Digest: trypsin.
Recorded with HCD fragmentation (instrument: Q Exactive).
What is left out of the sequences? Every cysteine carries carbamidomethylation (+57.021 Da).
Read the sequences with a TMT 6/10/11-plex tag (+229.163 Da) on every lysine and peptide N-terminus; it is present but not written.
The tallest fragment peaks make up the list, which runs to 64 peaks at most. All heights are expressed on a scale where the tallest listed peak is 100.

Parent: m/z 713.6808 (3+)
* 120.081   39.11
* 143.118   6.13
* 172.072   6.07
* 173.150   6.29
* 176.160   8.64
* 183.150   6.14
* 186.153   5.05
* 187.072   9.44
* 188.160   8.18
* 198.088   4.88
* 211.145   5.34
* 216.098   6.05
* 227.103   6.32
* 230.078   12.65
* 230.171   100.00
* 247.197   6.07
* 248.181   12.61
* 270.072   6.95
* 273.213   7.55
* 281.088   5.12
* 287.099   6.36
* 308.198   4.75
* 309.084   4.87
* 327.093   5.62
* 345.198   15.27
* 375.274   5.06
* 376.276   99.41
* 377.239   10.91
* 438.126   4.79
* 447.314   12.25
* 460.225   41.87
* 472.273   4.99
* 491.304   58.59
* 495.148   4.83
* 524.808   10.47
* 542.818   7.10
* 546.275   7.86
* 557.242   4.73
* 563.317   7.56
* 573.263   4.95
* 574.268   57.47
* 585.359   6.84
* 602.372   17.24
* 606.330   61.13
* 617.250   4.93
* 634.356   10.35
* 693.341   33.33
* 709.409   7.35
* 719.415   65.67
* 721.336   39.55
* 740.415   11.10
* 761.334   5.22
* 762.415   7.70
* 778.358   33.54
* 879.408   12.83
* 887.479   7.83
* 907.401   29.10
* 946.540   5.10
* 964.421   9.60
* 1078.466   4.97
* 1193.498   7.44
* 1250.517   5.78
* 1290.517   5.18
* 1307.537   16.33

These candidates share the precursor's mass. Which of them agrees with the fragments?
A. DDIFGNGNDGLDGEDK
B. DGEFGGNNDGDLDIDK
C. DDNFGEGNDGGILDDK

C fits best. The matched b and y ions number 4 for A, 5 for B and 16 for C.

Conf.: firm
Peaks accounted for:
  376.276 y1
  491.304 y2
  606.330 y3
  719.415 y4
  946.540 y7
  345.198 b1
  460.225 b2
  574.268 b3
  721.336 b4
  778.358 b5
  907.401 b6
  964.421 b7
  1078.466 b8
  1193.498 b9
  1250.517 b10
  1307.537 b11
  557.242 b3-NH3
  761.334 b5-NH3
  1290.517 b11-NH3
  546.275 a3
  693.341 a4
  879.408 a6
  172.072 GN internal
  187.072 GE internal
  230.078 DN internal
  287.099 GND internal
  120.081 imm F
  230.171 intact tag